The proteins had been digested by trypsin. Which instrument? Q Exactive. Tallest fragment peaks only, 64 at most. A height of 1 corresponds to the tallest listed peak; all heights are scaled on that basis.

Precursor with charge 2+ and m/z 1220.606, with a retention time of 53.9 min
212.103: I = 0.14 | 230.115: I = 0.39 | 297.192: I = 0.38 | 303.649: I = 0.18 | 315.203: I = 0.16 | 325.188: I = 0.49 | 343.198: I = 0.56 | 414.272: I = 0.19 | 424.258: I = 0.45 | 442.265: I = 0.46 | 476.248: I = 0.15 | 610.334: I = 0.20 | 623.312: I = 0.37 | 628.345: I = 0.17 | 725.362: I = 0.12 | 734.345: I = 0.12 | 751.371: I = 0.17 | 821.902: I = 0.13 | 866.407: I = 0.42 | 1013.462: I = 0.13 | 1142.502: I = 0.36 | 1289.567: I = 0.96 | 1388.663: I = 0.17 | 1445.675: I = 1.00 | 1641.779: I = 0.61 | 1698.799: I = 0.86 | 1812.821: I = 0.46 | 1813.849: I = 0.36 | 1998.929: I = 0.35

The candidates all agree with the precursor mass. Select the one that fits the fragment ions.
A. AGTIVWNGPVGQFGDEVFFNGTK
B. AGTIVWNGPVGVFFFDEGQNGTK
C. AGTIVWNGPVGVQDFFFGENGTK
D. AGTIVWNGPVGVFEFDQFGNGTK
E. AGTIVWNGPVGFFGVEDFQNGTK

(D)

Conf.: 99%
Marked peaks: 1445.68 = y13+, 1289.57 = y11+, 1698.80 = y16+, 1641.78 = y15+, 343.20 = b4+, 325.19 = b4-H2O+, 442.27 = b5+, 1812.82 = y17+, 424.26 = b5-H2O+, 866.41 = y8+, 230.12 = b3+, 623.31 = y6+, 1142.50 = y10+, 1998.93 = y18+, 610.33 = b6-H2O+, 414.27 = a5+, 1388.66 = y12+, 751.37 = y7+, 628.35 = b6+, 315.20 = a4+, 476.25 = y5+, 212.10 = b3-H2O+, 1013.46 = y9+, 734.35 = y7-NH3+, 725.36 = b7-NH3+